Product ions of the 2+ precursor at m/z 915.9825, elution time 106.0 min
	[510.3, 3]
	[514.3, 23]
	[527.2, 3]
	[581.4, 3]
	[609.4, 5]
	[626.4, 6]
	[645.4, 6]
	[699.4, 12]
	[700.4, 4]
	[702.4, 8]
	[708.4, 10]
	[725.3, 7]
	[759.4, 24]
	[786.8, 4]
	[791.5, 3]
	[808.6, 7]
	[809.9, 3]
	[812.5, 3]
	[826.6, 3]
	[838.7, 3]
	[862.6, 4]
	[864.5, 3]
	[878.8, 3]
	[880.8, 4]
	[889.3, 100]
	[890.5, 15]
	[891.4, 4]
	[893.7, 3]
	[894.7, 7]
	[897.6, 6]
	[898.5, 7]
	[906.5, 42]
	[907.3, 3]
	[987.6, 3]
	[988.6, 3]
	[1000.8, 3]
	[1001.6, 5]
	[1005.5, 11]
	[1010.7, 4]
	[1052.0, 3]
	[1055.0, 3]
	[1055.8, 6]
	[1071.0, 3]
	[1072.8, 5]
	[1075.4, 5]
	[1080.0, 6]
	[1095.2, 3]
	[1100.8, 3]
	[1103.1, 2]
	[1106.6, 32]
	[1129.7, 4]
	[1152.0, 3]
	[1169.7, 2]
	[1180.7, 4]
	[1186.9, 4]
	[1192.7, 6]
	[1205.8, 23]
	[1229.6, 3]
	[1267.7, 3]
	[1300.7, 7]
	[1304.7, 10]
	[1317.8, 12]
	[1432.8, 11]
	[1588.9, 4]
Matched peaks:
y4 514.3
y5 645.4
y6 702.4
y7 759.4
y8 906.5
y9 1005.5
y10 1106.6
y11 1205.8
y12 1304.7
y13 1432.8
y15 1588.9
b5 527.2
b6 626.4
b7 725.3
b10 1072.8
b11 1129.7
b13 1317.8
y9-H2O 987.6
b5-NH3 510.3
b6-NH3 609.4
b7-NH3 708.4
b8-H2O 808.6
b12-NH3 1169.7
b13-NH3 1300.7
Peptide: [+57.0215]-GQGVQVVTVFGGMPIER
Certainty: 60%
Alternative assignments: n/a
Neutral mass: 1829.950 Da

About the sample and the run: Taxon: Staphylococcus aureus subsp. aureus str. Newman. For digestion, trypsin was used. The fragmentation method was CID. MS2 resolution: low (0.5 m/z tolerance).